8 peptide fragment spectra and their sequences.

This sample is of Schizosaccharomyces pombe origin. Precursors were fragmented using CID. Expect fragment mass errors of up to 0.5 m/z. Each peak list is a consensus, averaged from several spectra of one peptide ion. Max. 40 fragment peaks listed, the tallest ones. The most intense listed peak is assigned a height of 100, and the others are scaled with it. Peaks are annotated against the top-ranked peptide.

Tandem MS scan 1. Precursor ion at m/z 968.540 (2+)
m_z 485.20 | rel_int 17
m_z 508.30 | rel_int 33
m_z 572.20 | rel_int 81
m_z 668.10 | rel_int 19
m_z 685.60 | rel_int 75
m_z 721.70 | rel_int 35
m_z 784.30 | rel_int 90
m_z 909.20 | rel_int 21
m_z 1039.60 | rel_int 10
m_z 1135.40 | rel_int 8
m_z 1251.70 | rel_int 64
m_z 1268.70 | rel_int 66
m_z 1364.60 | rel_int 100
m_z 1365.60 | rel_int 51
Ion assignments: 485.20 [y_3], 572.20 [y_4], 668.10 [b_6 or y_5-NH3], 685.60 [y_5], 784.30 [y_6], 1039.60 [b_9], 1135.40 [b_10-NH3], 1251.70 [b_11], 1268.70 [y_10], 1364.60 [b_12], 1365.60 [b_12 iso1]
Likeliest peptide: ILISQIWNAIVISM[Oxidation]YR
Estimated probability: 90%

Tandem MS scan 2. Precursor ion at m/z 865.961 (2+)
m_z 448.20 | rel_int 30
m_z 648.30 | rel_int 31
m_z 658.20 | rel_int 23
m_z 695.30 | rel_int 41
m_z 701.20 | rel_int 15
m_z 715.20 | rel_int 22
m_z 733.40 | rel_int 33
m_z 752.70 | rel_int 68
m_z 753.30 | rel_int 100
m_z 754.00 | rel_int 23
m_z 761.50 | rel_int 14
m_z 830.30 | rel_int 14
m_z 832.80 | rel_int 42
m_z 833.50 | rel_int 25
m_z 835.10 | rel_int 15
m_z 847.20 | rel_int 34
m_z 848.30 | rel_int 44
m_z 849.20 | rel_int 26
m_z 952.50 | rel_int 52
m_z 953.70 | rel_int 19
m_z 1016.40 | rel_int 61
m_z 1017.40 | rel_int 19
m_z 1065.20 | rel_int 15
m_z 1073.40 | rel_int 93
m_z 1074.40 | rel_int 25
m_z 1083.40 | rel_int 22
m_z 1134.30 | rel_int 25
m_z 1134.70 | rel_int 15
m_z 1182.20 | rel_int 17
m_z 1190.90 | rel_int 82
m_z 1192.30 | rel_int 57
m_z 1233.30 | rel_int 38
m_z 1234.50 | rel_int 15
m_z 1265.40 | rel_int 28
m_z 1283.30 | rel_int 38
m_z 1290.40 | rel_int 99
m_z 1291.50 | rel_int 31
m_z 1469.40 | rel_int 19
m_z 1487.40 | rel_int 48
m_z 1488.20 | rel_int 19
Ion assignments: 448.20 [y_4], 648.30 [y_6], 658.20 [b_6], 695.30 [y_14++], 715.20 [b_7], 753.30 [y_15++], 761.50 [y_7], 1016.40 [y_10], 1017.40 [y_10 iso1], 1065.20 [b_11-H2O], 1073.40 [y_11], 1074.40 [y_11 iso1], 1083.40 [b_11], 1233.30 [y_12], 1234.50 [y_12 iso1], 1265.40 [b_13-H2O], 1283.30 [b_13], 1290.40 [y_13], 1291.50 [y_13 iso1], 1469.40 [b_15-H2O], 1487.40 [b_15]
Likeliest peptide: ILDVGC[Carbamidomethyl]GPGTITVGFPK
Estimated probability: 99%

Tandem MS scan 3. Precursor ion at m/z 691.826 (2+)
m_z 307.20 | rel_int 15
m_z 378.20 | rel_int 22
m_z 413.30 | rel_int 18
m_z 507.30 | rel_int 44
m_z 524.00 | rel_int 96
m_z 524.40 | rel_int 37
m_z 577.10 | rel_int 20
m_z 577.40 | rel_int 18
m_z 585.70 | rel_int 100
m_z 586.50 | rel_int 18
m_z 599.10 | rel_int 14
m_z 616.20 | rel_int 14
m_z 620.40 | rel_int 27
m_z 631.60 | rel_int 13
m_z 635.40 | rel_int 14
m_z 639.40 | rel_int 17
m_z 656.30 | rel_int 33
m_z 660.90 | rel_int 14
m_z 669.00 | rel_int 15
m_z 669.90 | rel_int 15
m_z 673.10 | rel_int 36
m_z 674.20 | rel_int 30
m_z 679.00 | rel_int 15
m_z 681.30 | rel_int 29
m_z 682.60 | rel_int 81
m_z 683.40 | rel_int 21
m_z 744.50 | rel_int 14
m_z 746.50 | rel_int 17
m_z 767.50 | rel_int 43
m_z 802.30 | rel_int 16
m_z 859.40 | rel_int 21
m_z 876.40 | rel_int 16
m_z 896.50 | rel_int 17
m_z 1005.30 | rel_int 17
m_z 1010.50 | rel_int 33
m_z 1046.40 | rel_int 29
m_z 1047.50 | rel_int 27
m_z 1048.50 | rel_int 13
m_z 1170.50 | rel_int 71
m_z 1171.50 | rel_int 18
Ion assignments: 307.20 [y_2], 378.20 [y_3], 507.30 [y_4], 585.70 [y_9++], 616.20 [b_5], 620.40 [y_5], 635.40 [y_10++], 682.60 [parent-H2O++], 767.50 [y_6], 859.40 [b_7-NH3], 876.40 [b_7], 896.50 [y_7], 1010.50 [y_8], 1170.50 [y_9], 1171.50 [y_9 iso1]
Likeliest peptide: IVC[Carbamidomethyl]NEFLEAC[Carbamidomethyl]K
Estimated probability: 99%

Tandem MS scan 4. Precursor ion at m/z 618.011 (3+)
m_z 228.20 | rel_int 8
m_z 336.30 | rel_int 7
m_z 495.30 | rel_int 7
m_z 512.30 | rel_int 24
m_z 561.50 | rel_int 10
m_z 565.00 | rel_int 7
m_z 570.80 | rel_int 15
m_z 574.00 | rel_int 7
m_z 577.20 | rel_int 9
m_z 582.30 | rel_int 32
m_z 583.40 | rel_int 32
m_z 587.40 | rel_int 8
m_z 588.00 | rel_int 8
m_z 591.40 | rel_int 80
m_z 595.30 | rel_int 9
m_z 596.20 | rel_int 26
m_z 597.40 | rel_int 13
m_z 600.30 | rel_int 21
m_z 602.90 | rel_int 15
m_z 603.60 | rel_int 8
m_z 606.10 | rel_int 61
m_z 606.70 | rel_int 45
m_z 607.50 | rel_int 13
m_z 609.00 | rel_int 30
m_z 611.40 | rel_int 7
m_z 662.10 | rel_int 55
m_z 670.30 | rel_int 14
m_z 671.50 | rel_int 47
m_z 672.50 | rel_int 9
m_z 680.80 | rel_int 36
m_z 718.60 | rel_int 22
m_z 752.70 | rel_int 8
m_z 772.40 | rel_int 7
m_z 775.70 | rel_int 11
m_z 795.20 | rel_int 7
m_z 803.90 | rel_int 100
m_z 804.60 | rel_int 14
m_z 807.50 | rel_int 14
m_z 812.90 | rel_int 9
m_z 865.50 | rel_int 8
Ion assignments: 228.20 [b_2], 336.30 [y_7++], 495.30 [b_5-NH3], 512.30 [b_5], 582.30 [b_11-H2O++], 591.40 [b_11++], 595.30 [b_6-H2O], 611.40 [y_12-H2O++], 671.50 [y_7], 672.50 [y_7 iso1], 718.60 [y_14-H2O++], 772.40 [y_8], 775.70 [b_15++ or y_15-H2O++], 812.90 [y_16++]
Likeliest peptide: NLGNLTPLEQTPLASVGK
Estimated probability: 90%

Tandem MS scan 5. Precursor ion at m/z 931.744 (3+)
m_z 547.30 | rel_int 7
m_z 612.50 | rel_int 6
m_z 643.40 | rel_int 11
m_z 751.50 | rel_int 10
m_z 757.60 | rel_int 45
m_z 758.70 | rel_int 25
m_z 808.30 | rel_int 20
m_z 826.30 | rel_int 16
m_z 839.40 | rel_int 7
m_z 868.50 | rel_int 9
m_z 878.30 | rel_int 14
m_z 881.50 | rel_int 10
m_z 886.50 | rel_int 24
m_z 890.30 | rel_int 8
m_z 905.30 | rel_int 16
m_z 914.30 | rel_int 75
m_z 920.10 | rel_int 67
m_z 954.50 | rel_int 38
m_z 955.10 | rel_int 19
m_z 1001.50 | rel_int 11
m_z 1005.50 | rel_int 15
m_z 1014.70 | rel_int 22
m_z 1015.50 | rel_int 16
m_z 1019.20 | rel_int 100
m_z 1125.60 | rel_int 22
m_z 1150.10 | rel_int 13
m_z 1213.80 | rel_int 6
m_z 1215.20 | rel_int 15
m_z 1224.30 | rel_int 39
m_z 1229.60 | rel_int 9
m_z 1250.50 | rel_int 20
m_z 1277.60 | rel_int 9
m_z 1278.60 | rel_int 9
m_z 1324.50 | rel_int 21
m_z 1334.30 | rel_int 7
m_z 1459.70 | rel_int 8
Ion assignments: 643.40 [y_6-NH3], 757.60 [y_7], 758.70 [y_7 iso1], 808.30 [b_7], 826.30 [b_15++], 868.50 [y_8-H2O], 881.50 [b_16-H2O++], 886.50 [y_8], 890.30 [b_16++], 954.50 [b_17++], 1014.70 [y_9], 1019.20 [b_18++], 1125.60 [y_10-NH3], 1150.10 [y_21-H2O++], 1215.20 [b_22-H2O++], 1224.30 [b_22++], 1229.60 [y_11], 1277.60 [b_11], 1278.60 [b_11 iso1], 1324.50 [b_24++], 1459.70 [y_13]
Likeliest peptide: M[Oxidation]TEVETTHM[Oxidation]NAGTESQQEPAELAEK
Estimated probability: 90%

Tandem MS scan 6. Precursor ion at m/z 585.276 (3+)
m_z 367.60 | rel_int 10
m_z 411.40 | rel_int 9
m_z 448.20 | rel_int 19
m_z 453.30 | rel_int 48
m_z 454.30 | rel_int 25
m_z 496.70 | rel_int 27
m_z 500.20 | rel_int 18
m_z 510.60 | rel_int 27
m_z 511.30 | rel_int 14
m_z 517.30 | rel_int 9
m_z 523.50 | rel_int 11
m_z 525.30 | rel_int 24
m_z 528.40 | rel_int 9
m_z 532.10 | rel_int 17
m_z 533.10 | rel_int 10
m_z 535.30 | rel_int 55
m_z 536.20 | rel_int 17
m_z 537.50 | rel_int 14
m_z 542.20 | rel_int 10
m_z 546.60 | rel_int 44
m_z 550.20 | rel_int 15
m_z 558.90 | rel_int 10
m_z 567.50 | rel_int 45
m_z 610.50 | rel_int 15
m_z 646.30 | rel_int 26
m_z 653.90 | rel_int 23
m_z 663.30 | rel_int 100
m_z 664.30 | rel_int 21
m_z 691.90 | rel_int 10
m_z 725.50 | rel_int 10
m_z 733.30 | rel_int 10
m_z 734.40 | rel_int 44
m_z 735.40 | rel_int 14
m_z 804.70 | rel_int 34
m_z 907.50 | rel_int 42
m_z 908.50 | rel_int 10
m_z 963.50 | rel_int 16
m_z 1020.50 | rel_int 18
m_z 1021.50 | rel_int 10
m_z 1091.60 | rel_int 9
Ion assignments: 367.60 [y_7++], 448.20 [y_4], 500.20 [b_4], 535.30 [y_5], 536.20 [y_5 iso1], 546.60 [y_10++ or b_9++], 610.50 [b_10++], 646.30 [b_5-NH3 or y_6-NH3], 653.90 [b_11++], 663.30 [y_6 or b_5], 734.40 [y_7], 735.40 [y_7 iso1], 804.70 [b_14++], 907.50 [b_7], 908.50 [b_7 iso1], 1020.50 [b_8], 1021.50 [b_8 iso1], 1091.60 [b_9 or y_10]
Likeliest peptide: KEELYEDLAQSDADK
Estimated probability: 99%

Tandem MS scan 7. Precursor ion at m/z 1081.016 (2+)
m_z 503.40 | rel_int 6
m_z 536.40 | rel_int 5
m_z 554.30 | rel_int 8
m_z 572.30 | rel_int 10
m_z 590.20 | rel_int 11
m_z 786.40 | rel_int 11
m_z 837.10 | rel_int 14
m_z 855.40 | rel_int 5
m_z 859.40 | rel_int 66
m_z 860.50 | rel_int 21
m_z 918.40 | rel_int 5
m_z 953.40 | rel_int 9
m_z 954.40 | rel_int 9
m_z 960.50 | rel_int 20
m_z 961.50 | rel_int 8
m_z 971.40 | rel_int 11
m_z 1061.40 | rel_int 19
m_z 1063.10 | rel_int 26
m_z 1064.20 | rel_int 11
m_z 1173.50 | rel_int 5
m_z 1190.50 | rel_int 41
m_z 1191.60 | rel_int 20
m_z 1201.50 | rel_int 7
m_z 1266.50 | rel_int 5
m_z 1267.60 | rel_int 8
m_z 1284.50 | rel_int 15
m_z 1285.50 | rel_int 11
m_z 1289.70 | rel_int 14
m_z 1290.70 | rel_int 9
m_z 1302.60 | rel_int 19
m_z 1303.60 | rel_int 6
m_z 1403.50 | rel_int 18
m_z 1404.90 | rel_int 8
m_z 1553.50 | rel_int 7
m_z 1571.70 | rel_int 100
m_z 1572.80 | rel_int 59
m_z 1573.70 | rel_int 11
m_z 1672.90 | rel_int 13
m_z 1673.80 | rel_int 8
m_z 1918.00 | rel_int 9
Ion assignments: 503.40 [y_5], 572.30 [b_6-H2O], 590.20 [b_6], 786.40 [y_16++], 837.10 [y_17++], 855.40 [b_9-NH3], 859.40 [y_9], 860.50 [y_9 iso1], 953.40 [b_10-H2O], 960.50 [y_10], 961.50 [y_10 iso1], 971.40 [b_10], 1061.40 [y_11], 1190.50 [y_12], 1191.60 [y_12 iso1], 1201.50 [b_12], 1284.50 [b_13-H2O], 1289.70 [y_13], 1290.70 [y_13 iso1], 1302.60 [b_13], 1303.60 [b_13 iso1], 1403.50 [y_14], 1553.50 [y_16-H2O], 1571.70 [y_16], 1572.80 [y_16 iso1], 1672.90 [y_17], 1673.80 [y_17 iso1], 1918.00 [b_20]
Likeliest peptide: SQDSATPANVETTPSTATSAPK
Estimated probability: 90%

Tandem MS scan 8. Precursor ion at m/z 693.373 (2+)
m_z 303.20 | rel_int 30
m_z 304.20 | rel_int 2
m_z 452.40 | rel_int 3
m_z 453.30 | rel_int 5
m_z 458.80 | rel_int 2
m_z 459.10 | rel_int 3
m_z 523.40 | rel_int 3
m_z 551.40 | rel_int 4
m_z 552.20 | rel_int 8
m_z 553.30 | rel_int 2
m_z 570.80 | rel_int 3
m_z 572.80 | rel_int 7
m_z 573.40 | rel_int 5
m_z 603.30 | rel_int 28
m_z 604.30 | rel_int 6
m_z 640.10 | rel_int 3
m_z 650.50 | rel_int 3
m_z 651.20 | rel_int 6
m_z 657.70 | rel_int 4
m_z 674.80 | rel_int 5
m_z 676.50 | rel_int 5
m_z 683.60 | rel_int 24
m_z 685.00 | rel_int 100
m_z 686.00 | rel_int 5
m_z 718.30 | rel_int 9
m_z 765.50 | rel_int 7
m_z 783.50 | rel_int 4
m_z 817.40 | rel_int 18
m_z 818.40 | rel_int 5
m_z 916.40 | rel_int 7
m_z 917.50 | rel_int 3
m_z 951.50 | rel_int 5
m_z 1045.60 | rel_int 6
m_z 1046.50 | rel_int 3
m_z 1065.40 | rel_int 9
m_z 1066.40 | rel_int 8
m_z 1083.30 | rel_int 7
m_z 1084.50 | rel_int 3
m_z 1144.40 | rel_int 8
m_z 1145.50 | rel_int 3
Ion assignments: 303.20 [y_2], 453.30 [b_4-NH3], 458.80 [y_8++], 523.40 [y_9++], 551.40 [b_5-H2O], 552.20 [b_5-NH3], 553.30 [b_5-NH3 iso1], 572.80 [y_10++], 603.30 [y_5], 604.30 [y_5 iso1], 650.50 [b_6-H2O], 718.30 [y_6], 765.50 [b_7-H2O], 783.50 [b_7], 817.40 [y_7], 818.40 [y_7 iso1], 916.40 [y_8], 917.50 [y_8 iso1], 951.50 [b_9-NH3], 1045.60 [y_9], 1046.50 [y_9 iso1], 1065.40 [b_10-H2O], 1144.40 [y_10], 1145.50 [y_10 iso1]
Likeliest peptide: QIVEVVDNADKR
Estimated probability: 99%